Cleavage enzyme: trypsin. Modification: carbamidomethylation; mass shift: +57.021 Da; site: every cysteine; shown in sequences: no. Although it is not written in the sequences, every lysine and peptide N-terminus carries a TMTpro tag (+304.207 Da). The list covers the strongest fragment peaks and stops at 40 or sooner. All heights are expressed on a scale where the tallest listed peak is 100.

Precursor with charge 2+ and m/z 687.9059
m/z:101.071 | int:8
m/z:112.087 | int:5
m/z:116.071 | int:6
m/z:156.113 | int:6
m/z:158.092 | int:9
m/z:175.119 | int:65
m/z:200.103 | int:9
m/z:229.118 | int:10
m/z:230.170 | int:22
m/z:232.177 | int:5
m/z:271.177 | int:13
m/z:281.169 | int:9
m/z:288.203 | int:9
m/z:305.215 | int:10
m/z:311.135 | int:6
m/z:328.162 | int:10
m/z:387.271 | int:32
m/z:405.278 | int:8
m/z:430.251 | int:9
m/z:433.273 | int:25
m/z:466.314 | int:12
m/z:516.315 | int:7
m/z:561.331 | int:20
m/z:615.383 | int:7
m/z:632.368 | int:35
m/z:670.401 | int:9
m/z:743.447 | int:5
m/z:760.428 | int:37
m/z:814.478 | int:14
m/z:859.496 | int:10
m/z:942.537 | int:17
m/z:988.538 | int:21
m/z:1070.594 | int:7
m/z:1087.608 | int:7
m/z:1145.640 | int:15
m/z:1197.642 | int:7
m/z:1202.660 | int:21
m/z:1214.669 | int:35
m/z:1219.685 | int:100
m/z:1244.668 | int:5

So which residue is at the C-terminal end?
Arginine, written R.

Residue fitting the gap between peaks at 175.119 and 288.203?
For a gap of 113.084, the match is leucine or isoleucine (L/I), with residue mass 113.084.

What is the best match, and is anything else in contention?
- QQAQVEVIR [0.99]

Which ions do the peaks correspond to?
[(175.119, "y_1 +R"), (288.203, "y_2 +I"), (387.271, "y_3 +V"), (516.315, "y_4 +E"), (615.383, "y_5 +V"), (743.447, "y_6 +Q"), (814.478, "y_7 +A"), (942.537, "y_8 +Q"), (433.273, "b_1 +Q"), (561.331, "b_2 +Q"), (632.368, "b_3 +A"), (760.428, "b_4 +Q"), (859.496, "b_5 +V"), (988.538, "b_6 +E"), (1087.608, "b_7 +V"), (158.092, "y_1-NH3"), (271.177, "y_2-NH3"), (405.278, "a_1"), (200.103, "internal-QA"), (229.118, "internal-VE"), (328.162, "internal-QAQ"), (101.071, "imm(Q)"), (112.087, "imm(R-NH3)"), (305.215, "whole tag")]

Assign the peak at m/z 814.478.
The peak at m/z 814.478 is the ion y_7, which here means the last 7 residues (AQVEVIR), charge 1+.

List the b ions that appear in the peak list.
b1, b2, b3, b4, b5, b6 and b7.

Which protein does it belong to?
Intermembrane lipid transfer protein VPS13C (VPS13C, Q709C8), residues 446 to 454.

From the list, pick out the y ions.
y1, y2, y3, y4, y5, y6, y7 and y8.